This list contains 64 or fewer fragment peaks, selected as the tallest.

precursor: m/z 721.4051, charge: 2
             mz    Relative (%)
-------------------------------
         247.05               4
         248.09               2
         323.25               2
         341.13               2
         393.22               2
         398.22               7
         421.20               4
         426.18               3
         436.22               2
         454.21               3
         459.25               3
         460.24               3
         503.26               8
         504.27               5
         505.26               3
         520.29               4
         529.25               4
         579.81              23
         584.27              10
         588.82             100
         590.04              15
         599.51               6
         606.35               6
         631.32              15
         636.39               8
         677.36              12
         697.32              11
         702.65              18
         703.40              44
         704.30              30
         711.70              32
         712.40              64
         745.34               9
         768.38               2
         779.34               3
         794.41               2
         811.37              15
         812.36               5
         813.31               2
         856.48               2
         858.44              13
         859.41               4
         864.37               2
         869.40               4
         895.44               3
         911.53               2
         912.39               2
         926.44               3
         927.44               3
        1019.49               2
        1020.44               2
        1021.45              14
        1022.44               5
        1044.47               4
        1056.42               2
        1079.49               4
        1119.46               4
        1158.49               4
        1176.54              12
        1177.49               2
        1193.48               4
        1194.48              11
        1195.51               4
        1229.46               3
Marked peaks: 323.25 (y3); 631.32 (y6); 745.34 (y7); 858.44 (y8); 1021.45 (y9); 1158.49 (y10); 579.81 (y10++); 636.39 (y11++); 421.20 (b4); 584.27 (b5); 697.32 (b6); 811.37 (b7); 503.26 (b9++); 1119.46 (b10); 794.41 (b7-NH3); 393.22 (a4); 712.40 (precursor-H2O++); 812.36 (b7 13C); 859.41 (y8 13C); 1022.44 (y9 13C)
Likeliest peptide: VAIHYINPPNPAK[+8.0142] 99%
Mods: a heavy SILAC label on K13
Molecular formula: C61[13C]6H104N16[15N]2O17
Monoisotopic mass: 1440.7969 Da
Matched intensity: 37%
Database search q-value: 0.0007
Organism: Homo sapiens
Observed mass: 1440.796 Da
Order taken from the database: V1-A2, P11-K13

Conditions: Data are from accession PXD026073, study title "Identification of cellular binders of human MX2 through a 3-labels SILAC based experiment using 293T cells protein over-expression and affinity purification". Origin (species): Homo sapiens. Conditions of this sample: strain: 293T; material: cell lysate; extract: streptavidin affinity purification. The proteins underwent trypsin digestion. Spectra from LTQ Orbitrap Velos. Expect fragment mass errors of up to 0.5 m/z.